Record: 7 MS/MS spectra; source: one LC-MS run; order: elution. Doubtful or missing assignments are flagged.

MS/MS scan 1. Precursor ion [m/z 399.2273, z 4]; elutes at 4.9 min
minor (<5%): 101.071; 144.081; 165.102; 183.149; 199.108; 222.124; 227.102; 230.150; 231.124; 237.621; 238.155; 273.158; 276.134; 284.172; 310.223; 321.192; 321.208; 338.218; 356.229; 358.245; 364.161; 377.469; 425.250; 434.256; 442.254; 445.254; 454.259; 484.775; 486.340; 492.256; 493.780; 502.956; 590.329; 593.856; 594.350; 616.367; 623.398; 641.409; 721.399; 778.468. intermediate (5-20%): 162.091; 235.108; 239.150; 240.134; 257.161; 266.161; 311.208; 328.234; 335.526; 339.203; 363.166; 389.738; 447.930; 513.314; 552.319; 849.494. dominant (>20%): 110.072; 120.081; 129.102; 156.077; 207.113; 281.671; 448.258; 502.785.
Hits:
1. SFQKVPEHKTKKH (prob. 99%)
Labelled peaks:
y1 +H	156.08
y2 +K	284.17
y4 +TK	513.31
y4 2+	257.16
y5 +K	641.41
y5 2+	321.21
y6 +H	778.47
y6 2+	389.74
y7 2+ +E	454.26
y8 2+ +P	502.79
y8 3+	335.53
y9 2+ +V	552.32
y10 2+ +K	616.37
y12 3+ +FQ	502.96
y12 4+	377.47
b2 +SF	235.11
b3 +Q	363.17
b5 +KV	590.33
y2-H2O	266.16
y5-H2O	623.40
y7-H2O 2+	445.25
y8-H2O 2+	493.78
b4-NH3 2+	237.62
a2	207.11
int(PE-CO)	199.11
int(PE)	227.10
int(KT)	230.15
int(FQ)	276.13
int(QKV)	356.23
int(KTK)	358.25
int(PEH)	364.16
int(KTKK)	486.34
int(PEHK)	492.26
int(PEHKTK)	721.40
Imm-Q	101.07
Imm-H	110.07
Imm-F	120.08

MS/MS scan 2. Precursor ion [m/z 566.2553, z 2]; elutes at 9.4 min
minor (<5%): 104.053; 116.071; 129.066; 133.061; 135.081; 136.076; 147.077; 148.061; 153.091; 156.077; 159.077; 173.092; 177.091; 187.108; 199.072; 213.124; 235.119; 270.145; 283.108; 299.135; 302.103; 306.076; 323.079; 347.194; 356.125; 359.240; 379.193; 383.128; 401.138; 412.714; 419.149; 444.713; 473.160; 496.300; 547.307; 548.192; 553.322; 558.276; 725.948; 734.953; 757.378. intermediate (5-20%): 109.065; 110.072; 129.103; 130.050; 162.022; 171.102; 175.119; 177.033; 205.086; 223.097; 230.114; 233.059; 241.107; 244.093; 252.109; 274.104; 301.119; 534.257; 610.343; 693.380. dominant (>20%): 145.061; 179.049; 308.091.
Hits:
1. AGDMM[Oxidation]GGHAIR (prob. 90%)
Labelled peaks:
y1 +R	175.12
y3 +AI	359.24
y4 +H	496.30
y5 +G	553.32
y6 +G	610.34
y7 +M[Oxidation]	757.38
y7 2+	379.19
y8 2+ +M	444.71
b2 +AG	129.07
b3 +D	244.09
y7-CH4SO	693.38
y7-CH4SO 2+	347.19
y8-CH4SO 2+	412.71
p-CH4SO 2+	534.26
Imm-M	104.05
Imm-H	110.07

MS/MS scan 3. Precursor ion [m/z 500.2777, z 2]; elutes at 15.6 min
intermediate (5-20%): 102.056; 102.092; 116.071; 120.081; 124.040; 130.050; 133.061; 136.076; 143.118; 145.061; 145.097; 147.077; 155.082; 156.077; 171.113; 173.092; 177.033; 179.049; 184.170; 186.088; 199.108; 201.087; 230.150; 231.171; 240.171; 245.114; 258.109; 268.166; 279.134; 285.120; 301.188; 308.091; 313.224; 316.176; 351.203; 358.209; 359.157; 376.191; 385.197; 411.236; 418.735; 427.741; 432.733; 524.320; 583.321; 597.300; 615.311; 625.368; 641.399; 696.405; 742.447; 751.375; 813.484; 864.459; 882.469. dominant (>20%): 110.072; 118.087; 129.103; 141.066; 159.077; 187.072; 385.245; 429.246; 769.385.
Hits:
1. TLGGASGAGPLV (prob. 65%)
2. TLGGASGAPGLV (prob. 20%)
These differ by one swap of neighbours.
Labelled peaks under the best match:
y1 +V	118.09
y2 +L	231.17
y4 +GP	385.25
b8	615.31
b10 +GP	769.39
b11 +L	882.47
b8-H2O	597.30
b10-H2O	751.38
b11-H2O	864.46
int(GGA)	186.09
int(GPL)	268.17

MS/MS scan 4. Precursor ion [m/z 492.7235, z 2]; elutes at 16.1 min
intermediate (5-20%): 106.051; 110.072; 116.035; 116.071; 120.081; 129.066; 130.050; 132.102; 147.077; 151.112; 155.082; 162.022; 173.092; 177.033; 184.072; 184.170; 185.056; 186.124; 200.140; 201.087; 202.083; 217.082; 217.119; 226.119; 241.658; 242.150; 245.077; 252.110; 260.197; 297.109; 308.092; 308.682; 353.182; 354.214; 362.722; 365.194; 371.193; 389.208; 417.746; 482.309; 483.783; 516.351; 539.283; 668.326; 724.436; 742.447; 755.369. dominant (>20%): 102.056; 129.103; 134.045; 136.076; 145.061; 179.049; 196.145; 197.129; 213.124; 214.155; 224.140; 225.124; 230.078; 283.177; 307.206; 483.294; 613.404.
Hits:
1. NDGLNHLDS (prob. 65%)
Labelled peaks:
y1 +S	106.05
y7	755.37
b2 +ND	230.08
a2	202.08
Imm-H	110.07

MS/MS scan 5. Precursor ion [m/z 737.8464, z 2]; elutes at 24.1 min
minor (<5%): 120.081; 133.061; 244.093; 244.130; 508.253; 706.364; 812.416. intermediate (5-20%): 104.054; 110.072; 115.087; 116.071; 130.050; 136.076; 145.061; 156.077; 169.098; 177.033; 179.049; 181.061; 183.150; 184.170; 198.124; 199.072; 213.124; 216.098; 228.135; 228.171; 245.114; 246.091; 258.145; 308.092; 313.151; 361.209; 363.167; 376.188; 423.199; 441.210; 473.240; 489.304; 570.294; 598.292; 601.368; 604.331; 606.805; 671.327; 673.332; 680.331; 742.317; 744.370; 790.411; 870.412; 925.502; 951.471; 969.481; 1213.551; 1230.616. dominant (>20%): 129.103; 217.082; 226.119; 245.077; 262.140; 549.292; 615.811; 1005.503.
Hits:
1. DEPQSQWDKVKD (prob. 99%)
Labelled peaks:
y2 +KD	262.14
y3 +V	361.21
y4 +K	489.30
y5 +D	604.33
y6 +W	790.41
y8 +SQ	1005.50
y10 +PQ	1230.62
y10 2+	615.81
y11 2+ +E	680.33
b2 +DE	245.08
b10	1213.55
b11 2+ +K	671.33
y2-H2O	244.13
y2-NH3	245.11
y10-H2O 2+	606.81
a2	217.08
int(PQS)	313.15
int(PQSQ)	441.21
int(PQSQWD)	742.32

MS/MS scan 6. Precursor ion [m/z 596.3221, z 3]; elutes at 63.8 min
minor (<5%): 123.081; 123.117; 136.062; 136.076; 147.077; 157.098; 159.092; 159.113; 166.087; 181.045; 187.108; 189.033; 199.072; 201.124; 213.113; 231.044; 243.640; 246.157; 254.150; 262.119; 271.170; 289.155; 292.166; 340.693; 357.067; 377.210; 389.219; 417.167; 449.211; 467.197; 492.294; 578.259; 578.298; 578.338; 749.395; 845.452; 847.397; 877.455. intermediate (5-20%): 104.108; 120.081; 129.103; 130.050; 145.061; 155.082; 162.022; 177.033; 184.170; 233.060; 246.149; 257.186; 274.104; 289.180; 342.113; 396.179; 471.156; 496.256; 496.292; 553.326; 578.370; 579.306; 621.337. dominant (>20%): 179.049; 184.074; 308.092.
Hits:
1. PGVTVKDVNQQEFVRA (prob. 90%)
Labelled peaks:
y2 +RA	246.16
y4 +FV	492.29
y5 +E	621.34
y6 +Q	749.40
y7 +Q	877.46
y8 2+ +N	496.26
y15 2+	845.45
b2 +PG	155.08
b3 +V	254.15
Imm-F	120.08

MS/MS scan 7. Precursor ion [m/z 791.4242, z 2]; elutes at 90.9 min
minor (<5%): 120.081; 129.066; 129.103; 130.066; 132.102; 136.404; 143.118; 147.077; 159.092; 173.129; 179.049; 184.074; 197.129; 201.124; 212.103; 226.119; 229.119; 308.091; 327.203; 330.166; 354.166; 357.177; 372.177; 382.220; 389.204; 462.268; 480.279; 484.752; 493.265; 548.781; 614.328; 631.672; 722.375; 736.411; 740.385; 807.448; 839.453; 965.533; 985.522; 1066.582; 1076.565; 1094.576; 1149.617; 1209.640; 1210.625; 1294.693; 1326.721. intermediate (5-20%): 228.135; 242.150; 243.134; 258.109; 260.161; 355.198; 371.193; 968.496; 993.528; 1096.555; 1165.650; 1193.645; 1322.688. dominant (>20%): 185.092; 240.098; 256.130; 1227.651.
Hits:
1. [Acetyl]-AAAVPQRAWTVEQL (prob. 99%)
Labelled peaks:
y1 +L	132.10
y2 +Q	260.16
y3 +E	389.20
y10	1227.65
y10 2+	614.33
y11 +V	1326.72
b2 +[Acetyl]-AA	185.09
b3 +A	256.13
b4 +V	355.20
b7 +PQR	736.41
b8 +A	807.45
b9 +W	993.53
b10 +T	1094.58
b11 +V	1193.65
b12 +E	1322.69
y2-H2O	242.15
y2-NH3	243.13
y3-H2O	371.19
y3-NH3	372.18
y8-NH3 2+	493.27
y10-H2O	1209.64
y10-NH3	1210.63
b10-H2O	1076.57
a3	228.14
a4	327.20
a9	965.53
a10	1066.58
a11	1165.65
a12	1294.69
int(TV-CO)	173.13
int(VP)	197.13
int(TV)	201.12
int(PQ)	226.12
int(VE)	229.12
int(EQ-H2O)	240.10
int(EQ)	258.11
int(TVE)	330.17
int(VEQ)	357.18
int(PQR)	382.22
int(PQRAWT)	740.39
Imm-W	159.09

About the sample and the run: Species: Mus musculus. Heat-stabilized tissue extracted with 0.5% acetic acid or 6 M urea, 10 kDa MWCO filtration, C8 StageTips, no reduction/alkylation; nano-LC C18 160 min gradient on Q Exactive/QE HF, top6 HCD DDA. Which protease was used? None; the peptides were measured undigested. For these spectra the fragmentation method was HCD.